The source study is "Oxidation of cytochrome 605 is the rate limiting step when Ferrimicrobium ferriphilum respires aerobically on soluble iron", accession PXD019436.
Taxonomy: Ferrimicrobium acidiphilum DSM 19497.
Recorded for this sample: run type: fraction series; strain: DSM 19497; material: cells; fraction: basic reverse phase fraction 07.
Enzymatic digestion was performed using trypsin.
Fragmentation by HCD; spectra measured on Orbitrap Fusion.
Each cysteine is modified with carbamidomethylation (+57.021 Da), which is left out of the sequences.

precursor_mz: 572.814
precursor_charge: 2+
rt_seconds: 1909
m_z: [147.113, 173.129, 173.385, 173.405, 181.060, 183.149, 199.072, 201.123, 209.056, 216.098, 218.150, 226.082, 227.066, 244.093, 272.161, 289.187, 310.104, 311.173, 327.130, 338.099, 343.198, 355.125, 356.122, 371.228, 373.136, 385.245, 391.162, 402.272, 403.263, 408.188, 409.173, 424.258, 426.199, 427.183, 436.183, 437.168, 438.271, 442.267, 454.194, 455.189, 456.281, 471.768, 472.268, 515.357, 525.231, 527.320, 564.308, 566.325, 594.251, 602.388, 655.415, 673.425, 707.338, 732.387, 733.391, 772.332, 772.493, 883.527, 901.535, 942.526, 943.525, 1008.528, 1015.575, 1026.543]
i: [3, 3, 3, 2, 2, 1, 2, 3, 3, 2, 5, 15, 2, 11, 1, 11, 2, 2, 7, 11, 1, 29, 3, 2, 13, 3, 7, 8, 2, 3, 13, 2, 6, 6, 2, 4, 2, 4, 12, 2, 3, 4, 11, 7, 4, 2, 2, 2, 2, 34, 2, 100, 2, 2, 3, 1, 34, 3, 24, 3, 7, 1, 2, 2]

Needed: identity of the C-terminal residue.
K, that is, lysine.

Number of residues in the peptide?
11 residues long.

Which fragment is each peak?
147.113	y1 +K
218.150	y2 +A
289.187	y3 +A
402.272	y4 +L
515.357	y5 +L
602.388	y6 +S
673.425	y7 +A
772.493	y8 +V
901.535	y9 +Q(+0.98)
1015.575	y10 +N
244.093	b2 +EN
373.136	b3 +Q(+0.98)
201.123	y2-NH3
272.161	y3-NH3
385.245	y4-NH3
655.415	y7-H2O
883.527	y9-H2O
442.267	y9-H2O^2+
226.082	b2-H2O
227.066	b2-NH3
355.125	b3-H2O
454.194	b4-H2O
525.231	b5-H2O
216.098	a2
371.228	int. VASL

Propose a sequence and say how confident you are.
{"ENQ(+0.98)VASLLAAK": "99%"}